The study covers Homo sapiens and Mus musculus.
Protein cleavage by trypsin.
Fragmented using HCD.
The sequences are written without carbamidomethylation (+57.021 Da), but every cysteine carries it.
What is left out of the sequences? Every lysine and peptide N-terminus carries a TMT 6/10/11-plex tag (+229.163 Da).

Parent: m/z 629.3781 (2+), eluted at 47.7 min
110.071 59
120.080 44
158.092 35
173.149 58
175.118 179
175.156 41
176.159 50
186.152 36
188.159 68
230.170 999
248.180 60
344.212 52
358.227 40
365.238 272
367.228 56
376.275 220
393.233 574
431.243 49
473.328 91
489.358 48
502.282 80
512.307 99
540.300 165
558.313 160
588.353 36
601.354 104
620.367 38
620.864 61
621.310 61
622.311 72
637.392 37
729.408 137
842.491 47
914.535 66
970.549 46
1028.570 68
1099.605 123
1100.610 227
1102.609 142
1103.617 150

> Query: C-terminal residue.
Arginine, R.

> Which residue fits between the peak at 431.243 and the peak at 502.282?
The residue matching the gap of 71.039 is alanine (A), residue mass 71.037.

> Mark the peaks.
y1 +R (175.118), y9 (914.535), b1 +N (344.212), b2 +S (431.243), b3 +A (502.282), b4 +V (601.354), b5 +Q (729.408), b6 +L (842.491), b8 +AG (970.549), y1-NH3 (158.092), p-H2O++ (620.367), p-NH3++ (620.864), cleaved tag (230.170)

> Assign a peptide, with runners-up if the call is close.
1. NSAVQLAGLR - confident

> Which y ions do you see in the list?
y1 and y9.

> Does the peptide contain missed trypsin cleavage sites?
Count: 0.

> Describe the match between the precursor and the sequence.
Calc. m/z 629.3775, error +1.0 ppm.

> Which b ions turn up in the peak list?
b1, b2, b3, b4, b5, b6 and b8.